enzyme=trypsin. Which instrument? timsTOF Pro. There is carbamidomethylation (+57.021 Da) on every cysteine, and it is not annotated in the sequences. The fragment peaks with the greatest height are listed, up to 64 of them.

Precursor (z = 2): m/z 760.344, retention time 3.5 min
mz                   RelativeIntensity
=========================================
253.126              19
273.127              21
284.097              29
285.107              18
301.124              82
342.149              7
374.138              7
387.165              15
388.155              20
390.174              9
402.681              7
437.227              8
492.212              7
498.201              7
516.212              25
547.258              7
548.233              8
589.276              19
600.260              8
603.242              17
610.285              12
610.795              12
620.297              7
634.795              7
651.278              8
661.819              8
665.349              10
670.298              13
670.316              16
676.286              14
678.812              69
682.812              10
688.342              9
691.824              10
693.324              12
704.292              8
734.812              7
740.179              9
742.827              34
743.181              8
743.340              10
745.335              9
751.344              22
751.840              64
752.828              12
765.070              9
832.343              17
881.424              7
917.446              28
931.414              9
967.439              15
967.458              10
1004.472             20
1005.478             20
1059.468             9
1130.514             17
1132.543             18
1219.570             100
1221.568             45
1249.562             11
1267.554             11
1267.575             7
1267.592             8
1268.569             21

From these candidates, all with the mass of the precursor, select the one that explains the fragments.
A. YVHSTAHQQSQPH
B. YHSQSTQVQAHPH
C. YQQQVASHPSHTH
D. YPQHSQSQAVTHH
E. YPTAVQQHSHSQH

The answer is B, YHSQSTQVQAHPH.

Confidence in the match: near certain, 99%
Marked peaks:
y2	253.126
a2	273.127
b2	301.124
b3	388.155
b4-18	498.201
b4	516.212
y5	589.276
b5	603.242
y11^2+	610.285
y12-17^2+	670.298
y12^2+	678.812
b12^2+	682.812
y6	688.342
b6	704.292
precursor-18^2+	751.344
precursor-17^2+	751.840
b7	832.343
y8	917.446
b8	931.414
y9	1004.472
y9 13C	1005.478
b9	1059.468
b10	1130.514
y10	1132.543
y11	1219.570
b11-18	1249.562
b11	1267.575